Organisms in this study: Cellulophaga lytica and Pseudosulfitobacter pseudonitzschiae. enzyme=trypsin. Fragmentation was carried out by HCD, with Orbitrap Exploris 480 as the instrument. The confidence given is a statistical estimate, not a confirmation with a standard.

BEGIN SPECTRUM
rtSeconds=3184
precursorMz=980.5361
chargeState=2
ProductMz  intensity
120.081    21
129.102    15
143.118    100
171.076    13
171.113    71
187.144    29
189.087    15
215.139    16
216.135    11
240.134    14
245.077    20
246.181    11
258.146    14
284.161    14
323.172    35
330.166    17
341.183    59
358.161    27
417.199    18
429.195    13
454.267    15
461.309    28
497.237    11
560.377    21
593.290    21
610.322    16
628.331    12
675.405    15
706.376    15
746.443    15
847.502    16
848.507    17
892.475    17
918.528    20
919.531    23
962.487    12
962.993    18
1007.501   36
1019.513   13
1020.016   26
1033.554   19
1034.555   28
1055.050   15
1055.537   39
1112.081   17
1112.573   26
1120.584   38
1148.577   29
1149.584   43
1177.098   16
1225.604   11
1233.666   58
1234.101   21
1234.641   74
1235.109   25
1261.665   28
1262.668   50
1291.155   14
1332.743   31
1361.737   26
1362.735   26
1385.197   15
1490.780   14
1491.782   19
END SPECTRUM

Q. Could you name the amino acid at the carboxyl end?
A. That is lysine (K).

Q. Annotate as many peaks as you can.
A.
| m/z | ion |
|---|---|
| 593.290 | y6 |
| 706.376 | y7 |
| 892.475 | y9 |
| 1007.501 | y10 |
| 1120.584 | y11 |
| 1233.666 | y12 |
| 1332.743 | y13 |
| 215.139 | b2 |
| 330.166 | b3 |
| 628.331 | b6 |
| 129.102 | y1-H2O |
| 216.135 | y2-H2O |
| 497.237 | b5-H2O |
| 610.322 | b6-H2O |
| 187.144 | a2 |

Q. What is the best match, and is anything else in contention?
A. TLDQGLVLLDSVINSASSK (prob. 0.99)

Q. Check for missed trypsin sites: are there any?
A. None were missed.

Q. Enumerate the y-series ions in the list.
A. y6, y7, y9, y10, y11, y12 and y13.